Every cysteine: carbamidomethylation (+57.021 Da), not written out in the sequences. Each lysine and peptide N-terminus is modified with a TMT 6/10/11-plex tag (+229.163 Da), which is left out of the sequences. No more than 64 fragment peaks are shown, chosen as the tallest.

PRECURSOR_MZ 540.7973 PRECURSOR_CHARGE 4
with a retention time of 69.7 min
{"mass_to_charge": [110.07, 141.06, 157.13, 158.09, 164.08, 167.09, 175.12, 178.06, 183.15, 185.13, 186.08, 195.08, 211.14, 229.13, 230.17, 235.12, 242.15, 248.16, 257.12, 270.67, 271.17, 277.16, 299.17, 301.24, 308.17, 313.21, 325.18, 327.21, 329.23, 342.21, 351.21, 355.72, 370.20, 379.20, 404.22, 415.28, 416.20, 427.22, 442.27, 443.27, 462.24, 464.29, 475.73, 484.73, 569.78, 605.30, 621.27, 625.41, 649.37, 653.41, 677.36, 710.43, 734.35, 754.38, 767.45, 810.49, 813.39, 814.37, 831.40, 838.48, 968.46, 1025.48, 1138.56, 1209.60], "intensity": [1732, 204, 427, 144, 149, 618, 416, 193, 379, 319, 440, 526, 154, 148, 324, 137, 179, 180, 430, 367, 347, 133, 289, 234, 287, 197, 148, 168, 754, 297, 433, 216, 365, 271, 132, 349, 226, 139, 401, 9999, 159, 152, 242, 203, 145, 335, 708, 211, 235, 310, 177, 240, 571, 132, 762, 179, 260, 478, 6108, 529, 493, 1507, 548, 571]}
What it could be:
  VNPLGGAIALGHPLGCTGAR (confidence 99%)
PTMs: only the fixed ones
Elemental formula: C91[13C]4H159N28[15N]O26S
Mass error: -10.9 ppm
Backbone bonds with an ion: 15 of 19
Observed mass: 2159.160 Da
Residues whose order the peaks leave open: P3-L4, G15-C16, T17-A19
Peak labels:
443.27	b(2)+
831.40	y(8)+
110.07	immonium H
1025.48	y(10)+
767.45	b(6)+
329.23	b(1)+
621.27	y(6)+
167.09	internal GH-CO
734.35	y(7)+
1209.60	y(12)+
1138.56	y(11)+
838.48	b(7)+
195.08	internal GH
968.46	y(9)+
814.37	y(8)-NH3+
186.08	internal GGA
157.13	internal AI-CO
175.12	y(1)+
183.15	internal PL-CO
415.28	a(2)+
605.30	y(12)++
230.17	whole tag
185.13	internal AI
653.41	b(4)+
299.17	internal LGGA
308.17	internal LGH
379.20	internal ALGH
813.39	y(8)-H2O+
475.73	y(9)-H2O++
710.43	b(5)+
301.24	a(1)+
416.20	y(8)++
625.41	a(4)+
484.73	y(9)++
242.15	internal GAI
810.49	a(7)+
211.14	internal PL
229.13	y(2)-NH3+
325.18	internal NPL
569.78	y(11)++
158.09	y(1)-NH3+
235.12	internal HP
404.22	y(4)+
754.38	y(16)++

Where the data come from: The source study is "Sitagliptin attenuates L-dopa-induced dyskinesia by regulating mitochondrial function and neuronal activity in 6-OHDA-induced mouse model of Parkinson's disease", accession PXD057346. Sample: Mus musculus. Conditions of this sample: run type: fraction series; material: striatum; mixed conditions: vehicle + L-dopa and sitagliptin + L-dopa; fraction: fraction 01. Digestion: trypsin. Which instrument and fragmentation? Orbitrap Exploris 240 and HCD.